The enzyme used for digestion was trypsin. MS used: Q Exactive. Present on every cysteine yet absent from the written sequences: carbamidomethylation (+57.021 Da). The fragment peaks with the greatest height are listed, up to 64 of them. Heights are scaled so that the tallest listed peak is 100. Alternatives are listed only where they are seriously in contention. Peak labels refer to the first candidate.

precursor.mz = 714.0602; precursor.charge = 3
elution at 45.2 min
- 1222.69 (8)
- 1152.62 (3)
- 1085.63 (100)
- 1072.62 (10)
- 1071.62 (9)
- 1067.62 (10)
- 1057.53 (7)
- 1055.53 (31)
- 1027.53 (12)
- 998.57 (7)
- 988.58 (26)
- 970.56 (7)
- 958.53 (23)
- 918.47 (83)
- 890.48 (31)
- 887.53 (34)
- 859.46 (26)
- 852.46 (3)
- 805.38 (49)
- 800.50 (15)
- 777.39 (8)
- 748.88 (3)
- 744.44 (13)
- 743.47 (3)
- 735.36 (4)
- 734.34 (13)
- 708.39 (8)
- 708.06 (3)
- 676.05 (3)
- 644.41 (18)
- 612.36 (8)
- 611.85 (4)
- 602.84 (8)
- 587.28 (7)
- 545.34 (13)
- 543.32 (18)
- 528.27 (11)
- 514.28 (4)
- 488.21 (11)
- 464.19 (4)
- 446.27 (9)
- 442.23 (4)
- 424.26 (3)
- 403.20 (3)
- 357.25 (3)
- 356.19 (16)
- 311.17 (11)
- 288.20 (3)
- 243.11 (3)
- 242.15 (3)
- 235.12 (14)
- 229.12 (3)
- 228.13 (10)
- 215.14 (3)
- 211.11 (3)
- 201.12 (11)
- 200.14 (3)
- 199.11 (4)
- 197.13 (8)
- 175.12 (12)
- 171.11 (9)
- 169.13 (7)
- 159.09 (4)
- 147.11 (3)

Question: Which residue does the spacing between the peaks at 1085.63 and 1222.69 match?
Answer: They sit 137.06 apart, and that matches histidine (H) (residue mass 137.06).

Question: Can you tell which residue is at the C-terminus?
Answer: Arginine (R).

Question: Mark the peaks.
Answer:
mz,ion
175.12,y(1) +R
446.27,y(4) +LTG
545.34,y(5) +V
644.41,y(6) +V
800.50,y(8) +GV
887.53,y(9) +S
988.58,y(10) +T
1085.63,y(11) +P
543.32,y(11)(2+)
1222.69,y(12) +H
611.85,y(12)(2+)
488.21,b(4)
587.28,b(5) +V
734.34,b(6) +F
805.38,b(7) +A
403.20,b(7)(2+)
918.47,b(8) +I
1055.53,b(9) +H
528.27,b(9)(2+)
748.88,b(14)(2+)
970.56,y(10)-H2O
1067.62,y(11)-H2O
602.84,y(12)-H2O(2+)
777.39,a(7)
890.48,a(8)
1027.53,a(9)
708.06,prec-H2O(3+)
708.39,prec-NH3(3+)
171.11,internal PT-CO
197.13,internal LT-H2O
199.11,internal PT
215.14,internal LT
235.12,internal HP
442.23,internal PTSGV

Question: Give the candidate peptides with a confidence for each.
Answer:
#1 DRTDVFAIHPTSGVVVLTGR (0.99)